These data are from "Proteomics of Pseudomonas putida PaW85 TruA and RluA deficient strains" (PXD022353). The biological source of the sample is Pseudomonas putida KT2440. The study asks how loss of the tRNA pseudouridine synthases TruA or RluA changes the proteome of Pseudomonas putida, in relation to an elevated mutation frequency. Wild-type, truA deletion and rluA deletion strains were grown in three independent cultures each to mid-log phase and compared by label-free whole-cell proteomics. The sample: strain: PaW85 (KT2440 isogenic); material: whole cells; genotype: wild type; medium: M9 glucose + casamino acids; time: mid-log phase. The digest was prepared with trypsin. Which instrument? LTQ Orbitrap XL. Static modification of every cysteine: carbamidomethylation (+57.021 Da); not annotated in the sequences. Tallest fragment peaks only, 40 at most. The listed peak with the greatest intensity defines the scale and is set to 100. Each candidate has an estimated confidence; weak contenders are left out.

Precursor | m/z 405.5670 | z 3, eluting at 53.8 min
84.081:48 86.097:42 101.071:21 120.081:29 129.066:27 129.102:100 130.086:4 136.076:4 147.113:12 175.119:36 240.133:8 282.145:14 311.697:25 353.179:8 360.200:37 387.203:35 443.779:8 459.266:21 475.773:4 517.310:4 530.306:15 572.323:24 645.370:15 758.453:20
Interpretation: AGAEKLQQTLR
Confidence: almost certain
Could also be: n/a
Modified residues: none | From protein: Cell division protein (dedD, Q88LD7) | Residues: 151-161 | Neutral mass: 1213.679 Da
Fragment matches:
* 84.081 = imm K-NH3
* 86.097 = imm L/I
* 101.071 = a2+
* 129.066 = b2+
* 175.119 = y1+
* 443.779 = y7++
* 517.310 = y4+
* 572.323 = y10++
* 645.370 = y5+
* 758.453 = y6+